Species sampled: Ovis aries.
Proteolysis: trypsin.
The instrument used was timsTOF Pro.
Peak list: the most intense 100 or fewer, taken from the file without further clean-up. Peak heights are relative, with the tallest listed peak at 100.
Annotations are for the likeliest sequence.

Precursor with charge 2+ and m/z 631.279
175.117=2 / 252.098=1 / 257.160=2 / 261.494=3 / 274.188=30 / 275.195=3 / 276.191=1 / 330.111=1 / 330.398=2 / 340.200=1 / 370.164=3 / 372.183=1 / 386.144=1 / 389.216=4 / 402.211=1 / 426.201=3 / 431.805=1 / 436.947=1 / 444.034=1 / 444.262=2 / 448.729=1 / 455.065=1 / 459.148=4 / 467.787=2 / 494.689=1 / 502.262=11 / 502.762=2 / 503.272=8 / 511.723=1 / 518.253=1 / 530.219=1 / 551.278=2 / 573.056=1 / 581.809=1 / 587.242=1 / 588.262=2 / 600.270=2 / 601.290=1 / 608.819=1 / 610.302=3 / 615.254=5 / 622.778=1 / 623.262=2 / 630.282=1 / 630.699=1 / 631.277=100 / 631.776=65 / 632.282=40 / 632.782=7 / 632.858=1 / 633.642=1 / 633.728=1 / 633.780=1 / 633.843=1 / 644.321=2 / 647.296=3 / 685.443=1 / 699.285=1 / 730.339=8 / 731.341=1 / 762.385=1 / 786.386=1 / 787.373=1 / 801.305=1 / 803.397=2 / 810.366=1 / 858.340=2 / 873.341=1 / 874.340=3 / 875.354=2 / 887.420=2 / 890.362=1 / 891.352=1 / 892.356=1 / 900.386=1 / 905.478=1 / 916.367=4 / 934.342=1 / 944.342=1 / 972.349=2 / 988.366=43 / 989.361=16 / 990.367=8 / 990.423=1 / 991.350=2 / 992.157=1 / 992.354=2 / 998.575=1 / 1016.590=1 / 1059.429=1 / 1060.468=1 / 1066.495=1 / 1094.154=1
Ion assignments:
m/z 175.117: y1 +R
m/z 274.188: y2 +V
m/z 389.216: y3 +D
m/z 518.253: y4 +E
m/z 647.296: y5 +E
m/z 803.397: y6 +R
m/z 402.211: y6 2+
m/z 502.262: y8 2+ +VT
m/z 459.148: b4
m/z 615.254: b5 +R
m/z 873.341: b7 +EE
m/z 988.366: b8 +D
m/z 494.689: b8 2+
m/z 257.160: y2-NH3
m/z 372.183: y3-NH3
m/z 786.386: y6-NH3
m/z 887.420: y7-NH3
m/z 330.111: a3
m/z 631.277: p 2+
m/z 530.219: int REED
m/z 502.762: y8 2+ isotope
m/z 631.776: p 2+ isotope
m/z 632.282: p 2+ 2nd isotope
m/z 632.782: p 2+ 3rd isotope
m/z 989.361: b8 isotope
m/z 990.367: b8 2nd isotope
Top candidate: C[+39.9949]DVTREEDVR
Match confidence: moderate
Observed mass: 1260.543 Da